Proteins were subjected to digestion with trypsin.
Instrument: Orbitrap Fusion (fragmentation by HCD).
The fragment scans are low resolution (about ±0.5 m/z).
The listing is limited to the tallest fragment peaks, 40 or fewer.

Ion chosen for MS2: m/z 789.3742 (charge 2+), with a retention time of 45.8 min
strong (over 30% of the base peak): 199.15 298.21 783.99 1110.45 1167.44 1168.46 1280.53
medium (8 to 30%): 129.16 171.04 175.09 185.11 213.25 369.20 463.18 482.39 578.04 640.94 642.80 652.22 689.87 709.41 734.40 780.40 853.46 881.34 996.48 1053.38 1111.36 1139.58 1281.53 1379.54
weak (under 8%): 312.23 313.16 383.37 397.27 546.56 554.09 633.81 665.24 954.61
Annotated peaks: a2 at 171.04 | y1 at 175.09 | b2 at 199.15 | b3 at 298.21 | a4 at 383.37 | y3 at 463.18 | y10-H2O²⁺ at 546.56 | y4 at 578.04 | y12²⁺ at 640.94 | y5 at 709.41 | y7 at 881.34 | y8 at 996.48 | y9 at 1053.38 | y10 at 1110.45 | y10 iso1 at 1111.36 | y11 at 1167.44 | y11 iso1 at 1168.46 | y12 at 1280.53 | y12 iso1 at 1281.53 | y13 at 1379.54
Suggested sequence: VVVLGGGDTAMDC[Propionamide]NR
Assignment confidence: leaning, 75%
Other contenders: anything else (doubtful, 25%)